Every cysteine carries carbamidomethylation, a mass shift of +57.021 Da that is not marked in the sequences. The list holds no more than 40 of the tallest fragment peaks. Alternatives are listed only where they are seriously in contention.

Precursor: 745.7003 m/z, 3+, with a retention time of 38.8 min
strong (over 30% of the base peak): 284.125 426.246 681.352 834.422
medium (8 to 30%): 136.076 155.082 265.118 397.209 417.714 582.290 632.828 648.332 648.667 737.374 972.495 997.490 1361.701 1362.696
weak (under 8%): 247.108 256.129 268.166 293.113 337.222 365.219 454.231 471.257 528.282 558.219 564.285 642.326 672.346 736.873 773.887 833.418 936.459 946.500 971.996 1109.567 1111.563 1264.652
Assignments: 426.246 y4, 737.374 y7, 834.422 y8, 417.714 y8++, 997.490 y9, 1264.652 y12, 632.828 y12++, 1361.701 y13, 681.352 y13++, 773.887 y15++, 971.996 y19++, 648.332 y19+++, 293.113 b2, 672.346 y13-H2O++, 736.873 y14-NH3++, 558.219 b5-H2O, 265.118 a2, 155.082 internal PG, 268.166 internal PGL, 284.125 internal PGE, 365.219 internal PPGL, 397.209 internal PGEL, 454.231 internal PGELG, 528.282 internal PPGLY, 582.290 internal PGELGQ, 136.076 Y immonium, 648.667 y19+++ 13C, 972.495 y19++ 13C, 1362.696 y13 13C
Hits:
#1 EYPGELGQPPGLYPSSHPPGR - 90%
Theoretical neutral mass: 2234.0756 Da; Share of listed intensity explained: 91%; Protein match: Voltage-dependent L-type calcium channel subunit beta-1 (CACNB1, Q02641); Taxon: Homo sapiens; Neutral mass: 2234.079 Da; Stretches of unproven order: E1-Y2, P3-L6, G7-Q8, P10-L12, S15-H17, P18-R21

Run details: The sample analysed here came from Homo sapiens. MS2 fragmentation method: HCD.